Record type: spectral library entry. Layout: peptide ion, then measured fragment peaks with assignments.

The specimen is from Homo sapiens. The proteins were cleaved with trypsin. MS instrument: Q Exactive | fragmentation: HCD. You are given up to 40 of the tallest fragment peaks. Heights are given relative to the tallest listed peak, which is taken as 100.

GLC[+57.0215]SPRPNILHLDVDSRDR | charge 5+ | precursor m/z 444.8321
[110.071, 24] [Imm-H];
[133.043, 13] [Imm-C(cam)];
[143.118, 67] [a2];
[157.061, 6];
[171.113, 10] [b2];
[175.053, 4];
[175.119, 13] [y1];
[220.075, 11] [internal C[+57.0215]S-CO];
[223.155, 4] [internal LH-CO];
[248.070, 4] [internal C[+57.0215]S];
[251.150, 5] [internal LH];
[267.143, 100] [y4++];
[359.028, 6];
[371.519, 6] [y9+++];
[374.190, 12] [y6++];
[431.704, 8] [y7++];
[473.504, 4];
[488.246, 19] [y8++];
[513.261, 8];
[513.512, 6];
[538.276, 5];
[547.771, 4] [y9-H2O++];
[548.265, 4] [y9-NH3++];
[556.775, 29] [y9++];
[580.272, 6];
[595.984, 4];
[601.658, 32] [y15+++];
[613.317, 7] [y10++];
[630.668, 7] [y16+++];
[652.331, 5];
[665.372, 4];
[679.364, 4];
[712.318, 10];
[759.378, 9];
[775.407, 5] [y13++];
[778.454, 5];
[797.407, 5];
[825.401, 11];
[910.491, 4];
[938.491, 13]
Confidence: very high, 99%

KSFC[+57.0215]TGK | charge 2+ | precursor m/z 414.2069
[110.071, 37];
[115.087, 3];
[120.081, 41] [Imm-F];
[129.102, 100] [y1-H2O];
[130.086, 32] [y1-NH3];
[133.043, 6] [Imm-C(cam)];
[147.106, 3];
[147.112, 60] [y1];
[158.092, 3];
[163.262, 3];
[167.462, 3];
[175.118, 15];
[185.164, 3];
[200.102, 3];
[202.118, 10];
[204.133, 11] [y2];
[209.518, 9];
[212.103, 3];
[215.138, 3];
[240.133, 3];
[243.133, 12];
[252.108, 16];
[260.196, 4];
[285.134, 4];
[303.875, 4];
[305.181, 15] [y3];
[354.016, 3];
[356.694, 6];
[372.710, 3];
[395.136, 3] [internal SFC[+57.0215]];
[396.198, 4];
[405.693, 14] [parent-NH3++];
[435.238, 10];
[436.156, 18];
[465.211, 15] [y4];
[612.278, 19] [y5];
[617.019, 3];
[681.297, 5] [b6];
[699.311, 63] [y6];
[730.339, 3]
Confidence: very high, 99%

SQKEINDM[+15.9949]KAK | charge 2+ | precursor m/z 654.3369
[105.066, 46];
[129.102, 100] [y1-H2O];
[139.369, 8];
[144.900, 8];
[147.113, 13] [y1];
[179.873, 8];
[181.061, 15];
[206.134, 8];
[209.564, 18];
[209.574, 10];
[216.098, 86] [b2];
[218.150, 16] [y2];
[229.077, 9];
[234.027, 8];
[240.133, 16];
[303.876, 11];
[379.890, 8];
[429.113, 9];
[473.235, 54] [b4];
[493.278, 15] [y4];
[514.789, 19] [y9-CH4SO++];
[546.788, 36] [y9++];
[586.321, 12] [b5];
[613.328, 14];
[622.335, 90] [parent-CH4SO++];
[627.810, 9];
[628.309, 18];
[645.826, 17] [parent-NH3++];
[679.361, 16];
[700.355, 10] [b6];
[722.347, 30] [y6];
[771.435, 14] [y7-CH4SO];
[796.757, 9];
[835.429, 50] [y7];
[900.475, 32] [y8-CH4SO];
[946.463, 13] [y8-H2O];
[964.476, 75] [y8];
[1028.570, 19] [y9-CH4SO];
[1092.565, 48] [y9]
Confidence: very high, 99%

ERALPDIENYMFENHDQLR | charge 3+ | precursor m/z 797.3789
[101.071, 6] [Imm-Q];
[102.055, 6] [a1];
[120.081, 12] [Imm-F];
[129.102, 8];
[136.076, 30] [Imm-Y];
[175.119, 14] [y1];
[329.193, 62] [a3];
[339.166, 100];
[416.261, 8] [y3];
[424.255, 18];
[426.165, 8];
[452.250, 72];
[457.251, 20];
[470.271, 8] [b4];
[528.271, 7];
[529.754, 6] [y8++];
[531.287, 7] [y4];
[551.318, 37];
[556.320, 14];
[601.296, 6] [b10++];
[668.347, 6] [y5];
[680.363, 10];
[682.350, 21] [b6];
[712.409, 8];
[769.430, 13];
[782.388, 13] [y6];
[791.702, 8] [parent-NH3+++];
[795.437, 11] [b7];
[826.451, 26];
[911.431, 15] [y7];
[913.484, 43];
[924.477, 14] [b8];
[1024.516, 8];
[1038.520, 24] [b9];
[1042.526, 77];
[1055.534, 19];
[1058.499, 29] [y8];
[1141.594, 21];
[1189.539, 15] [y9];
[1201.582, 9] [b10]
Confidence: very high, 99%